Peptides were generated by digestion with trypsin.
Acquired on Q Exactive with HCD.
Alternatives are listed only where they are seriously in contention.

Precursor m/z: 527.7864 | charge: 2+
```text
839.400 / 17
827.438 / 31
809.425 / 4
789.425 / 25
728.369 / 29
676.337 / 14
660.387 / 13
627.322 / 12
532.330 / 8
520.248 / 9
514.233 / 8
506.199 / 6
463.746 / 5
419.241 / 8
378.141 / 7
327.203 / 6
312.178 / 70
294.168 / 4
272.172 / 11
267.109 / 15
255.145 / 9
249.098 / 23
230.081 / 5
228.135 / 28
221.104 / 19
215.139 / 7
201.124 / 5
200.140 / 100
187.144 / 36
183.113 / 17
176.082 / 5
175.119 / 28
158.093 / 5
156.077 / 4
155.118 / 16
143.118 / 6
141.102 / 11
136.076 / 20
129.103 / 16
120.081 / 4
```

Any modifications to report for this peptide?
No, none to report.

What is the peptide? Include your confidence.
NIVTLSDHR (99%)

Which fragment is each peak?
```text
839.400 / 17 ?
827.438 / 31 y7
809.425 / 4 y7-H2O
789.425 / 25 ?
728.369 / 29 y6
676.337 / 14 ?
660.387 / 13 ?
627.322 / 12 y5
532.330 / 8 ?
520.248 / 9 ?
514.233 / 8 y4
506.199 / 6 ?
463.746 / 5 ?
419.241 / 8 ?
378.141 / 7 ?
327.203 / 6 b3
312.178 / 70 y2
294.168 / 4 y2-H2O
272.172 / 11 ?
267.109 / 15 ?
255.145 / 9 ?
249.098 / 23 ?
230.081 / 5 ?
228.135 / 28 b2
221.104 / 19 ?
215.139 / 7 TL internal
201.124 / 5 VT internal
200.140 / 100 a2
187.144 / 36 TL-CO internal
183.113 / 17 VT-H2O internal
176.082 / 5 ?
175.119 / 28 y1
158.093 / 5 y1-NH3
156.077 / 4 ?
155.118 / 16 ?
143.118 / 6 ?
141.102 / 11 ?
136.076 / 20 ?
129.103 / 16 ?
120.081 / 4 ?
```

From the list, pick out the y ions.
y1, y2, y4, y5, y6 and y7.

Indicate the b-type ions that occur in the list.
b2 and b3.

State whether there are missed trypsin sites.
Missed cleavages: none.

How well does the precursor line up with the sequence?
The calculated value is m/z 527.7856, and the resulting error is +1.5 ppm.